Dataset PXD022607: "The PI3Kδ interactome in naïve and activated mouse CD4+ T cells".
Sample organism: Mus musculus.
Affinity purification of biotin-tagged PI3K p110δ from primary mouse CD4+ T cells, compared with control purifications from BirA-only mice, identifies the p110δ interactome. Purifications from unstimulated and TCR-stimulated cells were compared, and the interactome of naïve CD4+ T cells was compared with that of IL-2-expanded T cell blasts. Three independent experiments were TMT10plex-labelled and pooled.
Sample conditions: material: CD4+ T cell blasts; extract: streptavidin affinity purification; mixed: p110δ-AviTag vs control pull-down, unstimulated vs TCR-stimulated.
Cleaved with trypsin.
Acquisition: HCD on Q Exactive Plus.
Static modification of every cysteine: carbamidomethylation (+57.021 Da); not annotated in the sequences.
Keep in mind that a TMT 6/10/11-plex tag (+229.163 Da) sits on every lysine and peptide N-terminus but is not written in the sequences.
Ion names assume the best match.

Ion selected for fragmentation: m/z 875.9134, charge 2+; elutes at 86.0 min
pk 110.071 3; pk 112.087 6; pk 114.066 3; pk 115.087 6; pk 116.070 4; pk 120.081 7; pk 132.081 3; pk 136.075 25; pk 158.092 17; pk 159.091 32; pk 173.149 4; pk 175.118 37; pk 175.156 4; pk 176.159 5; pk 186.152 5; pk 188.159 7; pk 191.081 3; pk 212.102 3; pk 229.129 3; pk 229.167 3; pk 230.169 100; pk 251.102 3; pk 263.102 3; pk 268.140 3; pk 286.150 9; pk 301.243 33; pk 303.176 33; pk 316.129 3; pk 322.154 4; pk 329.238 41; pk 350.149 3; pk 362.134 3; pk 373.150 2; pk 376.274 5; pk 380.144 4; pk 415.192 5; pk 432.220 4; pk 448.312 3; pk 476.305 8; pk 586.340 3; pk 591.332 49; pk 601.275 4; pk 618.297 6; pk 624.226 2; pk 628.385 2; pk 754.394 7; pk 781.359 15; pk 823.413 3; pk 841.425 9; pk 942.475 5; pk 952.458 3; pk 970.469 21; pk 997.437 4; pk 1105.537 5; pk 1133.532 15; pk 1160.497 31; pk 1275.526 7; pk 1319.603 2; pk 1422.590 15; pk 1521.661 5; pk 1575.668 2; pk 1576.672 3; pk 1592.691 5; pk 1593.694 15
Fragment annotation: 112.09 is R-NH3 immonium, 120.08 is F immonium, 136.08 is Y immonium, 158.09 is y1-NH3, 159.09 is W immonium, 175.12 is y1, 229.13 is y2-NH3, 230.17 is tag ion, 251.10 is int YS, 263.10 is int FD, 286.15 is y3-NH3, 301.24 is a1, 303.18 is y3, 316.13 is int WE, 322.15 is int YW-CO, 329.24 is b1, 350.15 is int YW, 362.13 is int YSE-H2O, 373.15 is int WEG, 380.14 is int YSE, 415.19 is y4-NH3, 432.22 is y4, 448.31 is a2, 476.31 is b2, 591.33 is b3, 601.28 is y5-NH3, 618.30 is y5, 754.39 is b4, 781.36 is y6, 823.41 is b5-H2O, 841.43 is b5, 942.48 is a6, 952.46 is b6-H2O, 970.47 is b6, 997.44 is y8, 1105.54 is a7, 1133.53 is b7, 1160.50 is y9, 1275.53 is y10, 1319.60 is b8, 1422.59 is y11
ID: VFDYSEYWEGAR
Estimated probability: 99%
Calculated monoisotopic mass: 1749.8201 Da
Mass error: -4.5 ppm
Matched intensity: 86%
Bonds covered: 10 of 11
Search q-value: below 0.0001
Observed mass: 1749.812 Da